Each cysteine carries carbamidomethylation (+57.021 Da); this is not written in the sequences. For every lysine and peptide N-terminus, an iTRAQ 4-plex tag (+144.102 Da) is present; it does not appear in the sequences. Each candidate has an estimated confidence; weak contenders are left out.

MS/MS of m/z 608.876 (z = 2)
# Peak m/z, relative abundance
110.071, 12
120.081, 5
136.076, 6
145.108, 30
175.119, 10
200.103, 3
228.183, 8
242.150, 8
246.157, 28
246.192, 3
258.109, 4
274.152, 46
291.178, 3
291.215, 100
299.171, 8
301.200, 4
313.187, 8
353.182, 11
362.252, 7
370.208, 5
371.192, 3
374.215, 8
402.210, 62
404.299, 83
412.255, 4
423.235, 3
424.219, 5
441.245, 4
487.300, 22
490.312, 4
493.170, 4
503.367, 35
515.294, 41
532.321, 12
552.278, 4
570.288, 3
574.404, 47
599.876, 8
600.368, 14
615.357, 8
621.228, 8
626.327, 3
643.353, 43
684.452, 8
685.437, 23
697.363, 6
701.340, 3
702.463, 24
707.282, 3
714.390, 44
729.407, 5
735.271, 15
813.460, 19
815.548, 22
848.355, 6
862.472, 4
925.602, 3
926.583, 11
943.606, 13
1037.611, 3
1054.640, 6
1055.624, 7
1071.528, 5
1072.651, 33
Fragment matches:
- 291.215: y1
- 404.299: y2
- 503.367: y3
- 574.404: y4
- 702.463: y5
- 815.548: y6
- 943.606: y7
- 274.152: b1
- 402.210: b2
- 515.294: b3
- 643.353: b4
- 714.390: b5
- 813.460: b6
- 685.437: y5-NH3
- 926.583: y7-NH3
- 626.327: b4-NH3
- 697.363: b5-NH3
- 246.157: a1
- 374.215: a2
- 487.300: a3
- 615.357: a4
- 599.876: precursor-H2O++
- 600.368: precursor-NH3++
- 200.103: int(QA)
- 242.150: int(QL)
- 299.171: int(QAV)
- 313.187: int(LQA)
- 370.208: int(QLQ)
- 412.255: int(LQAV)
- 441.245: int(QLQA)
- 145.108: cleaved tag
Best match: EQLQAVLK
Probability: 99%
Molecular formula: C49[13C]6H97N13[15N]2O15 | Theoretical neutral mass: 1215.7431 Da | Intensity explained: 78% | Bonds covered: 7 of 7 | Protein: Cilia- and flagella- associated protein 210 (Cfap210, A0JLY1) | Position in protein: 395-402 | Neutral mass: 1215.737 Da | Order not shown by the fragments: none

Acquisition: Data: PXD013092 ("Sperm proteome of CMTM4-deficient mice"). Species sampled: Mus musculus. Experimental condition: material: sperm; itraq mix: Cmtm4 knockout and wild type. Digested with trypsin. Note that the instrument was Q Exactive.